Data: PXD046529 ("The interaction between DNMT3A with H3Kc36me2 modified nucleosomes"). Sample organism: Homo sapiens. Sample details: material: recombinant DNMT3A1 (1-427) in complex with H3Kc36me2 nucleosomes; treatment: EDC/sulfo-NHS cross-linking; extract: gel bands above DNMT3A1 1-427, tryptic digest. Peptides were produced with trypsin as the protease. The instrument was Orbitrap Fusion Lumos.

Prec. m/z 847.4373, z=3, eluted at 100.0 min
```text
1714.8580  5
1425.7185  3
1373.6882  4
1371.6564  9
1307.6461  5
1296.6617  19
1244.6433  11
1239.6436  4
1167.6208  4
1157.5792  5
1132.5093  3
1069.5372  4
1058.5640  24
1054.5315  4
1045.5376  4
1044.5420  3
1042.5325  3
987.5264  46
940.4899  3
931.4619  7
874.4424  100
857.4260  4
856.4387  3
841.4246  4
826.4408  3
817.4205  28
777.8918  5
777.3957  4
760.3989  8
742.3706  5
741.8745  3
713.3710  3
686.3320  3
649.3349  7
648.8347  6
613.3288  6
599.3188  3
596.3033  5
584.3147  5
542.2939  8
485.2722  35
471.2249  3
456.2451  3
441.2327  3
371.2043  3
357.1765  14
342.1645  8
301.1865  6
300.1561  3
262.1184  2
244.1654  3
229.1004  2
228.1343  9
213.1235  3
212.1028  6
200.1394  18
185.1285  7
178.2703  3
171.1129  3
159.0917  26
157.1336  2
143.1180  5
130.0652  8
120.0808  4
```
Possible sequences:
1. (cam)-AVEVQNKPMIEWALGGFQPSGPK (0.55)
2. AVE(cam)VQNKPMIEWALGGFQPSGPK (0.10)
The site of the modification is ambiguous.
Measured neutral mass: 2539.290 Da
Peak labels, taking the likeliest candidate:
y2	244.1654
y3	301.1865
y5	485.2722
y6	613.3288
y7	760.3989
y8	817.4205
y9	874.4424
y10	987.5264
y11	1058.5640
y12	1244.6433
y13	1373.6882
y16	1714.8580
b2	228.1343
b3	357.1765
b4	456.2451
b7	826.4408
b9	1054.5315
b10	1167.6208
b11	1296.6617
b11^2+	648.8347
b12^2+	741.8745
b13^2+	777.3957
y6-NH3	596.3033
y9-H2O	856.4387
a2	200.1394
LG-CO internal	143.1180
AL-CO internal	157.1336
LG internal	171.1129
AL internal	185.1285
PM internal	229.1004
GGF internal	262.1184
QNK internal	371.2043
PMIE internal	471.2249
imm F	120.0808
imm W	159.0917
b11^2+ isotope	649.3349
b12^2+ isotope	742.3706
b13^2+ isotope	777.8918